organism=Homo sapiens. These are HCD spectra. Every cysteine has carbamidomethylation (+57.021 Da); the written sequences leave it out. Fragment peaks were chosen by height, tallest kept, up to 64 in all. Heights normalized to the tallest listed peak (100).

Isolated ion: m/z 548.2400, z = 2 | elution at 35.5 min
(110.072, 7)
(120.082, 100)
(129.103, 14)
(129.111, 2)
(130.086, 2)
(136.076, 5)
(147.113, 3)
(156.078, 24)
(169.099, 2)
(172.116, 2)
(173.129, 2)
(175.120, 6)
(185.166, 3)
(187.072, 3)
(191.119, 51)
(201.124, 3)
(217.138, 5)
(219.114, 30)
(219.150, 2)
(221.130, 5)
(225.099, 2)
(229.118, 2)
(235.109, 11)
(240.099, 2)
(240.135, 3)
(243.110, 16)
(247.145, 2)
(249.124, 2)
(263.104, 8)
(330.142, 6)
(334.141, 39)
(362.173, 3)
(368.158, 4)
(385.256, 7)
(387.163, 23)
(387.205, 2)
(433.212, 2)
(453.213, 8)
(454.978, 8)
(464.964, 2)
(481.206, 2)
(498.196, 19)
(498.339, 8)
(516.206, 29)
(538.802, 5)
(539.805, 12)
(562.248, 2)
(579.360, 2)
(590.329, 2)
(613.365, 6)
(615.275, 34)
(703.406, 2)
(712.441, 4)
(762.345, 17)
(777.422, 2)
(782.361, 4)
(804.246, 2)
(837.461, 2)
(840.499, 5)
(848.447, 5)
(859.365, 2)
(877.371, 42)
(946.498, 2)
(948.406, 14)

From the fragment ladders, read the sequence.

The precursor, m/z 548.2400 with charge state 2+, has neutral mass 1094.465 Da.

Stepping through the y ions from the C-terminus, beginning from water plus a proton (19.018):
y1 156.078: +137.060 = H
y2 243.110: +87.032 = S
y3 330.142: +87.032 = S
y4 387.163: +57.021 = G
y5 516.206: +129.043 = E
y6 615.275: +99.069 = V
y7 762.345: +147.070 = F
y8 877.371: +115.026 = D
y9 948.406: +71.035 = A
Subtract the last y ion from the whole peptide (MH+): 147.07 = F

b ladder as read from the N-terminus, with a proton (1.007) as the base:
b2 219.114: +218.107 = a gap that fits A + F (order open)
b3 334.141: +115.027 = D
b4 481.206: +147.065 = F

FADFVEGSSH is the matched peptide, and its calculated mass is 1094.467 Da.

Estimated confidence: 90%
Marked peaks: H immonium (110.07), F immonium (120.08), y1+ (156.08), AD internal (187.07), a2+ (191.12), VE-CO internal (201.12), b2+ (219.11), FV-CO internal (219.15), y2-H2O+ (225.10), VE internal (229.12), DF-CO internal (235.11), y2+ (243.11), FV internal (247.15), DF internal (263.10), y3+ (330.14), b3+ (334.14), DFV internal (362.17), y4+ (387.16), ADFV internal (433.21), a4+ (453.21), b4+ (481.21), y5-H2O+ (498.20), y5+ (516.21), y6+ (615.28), y7+ (762.35), y8-H2O+ (859.37), y8+ (877.37), y9+ (948.41)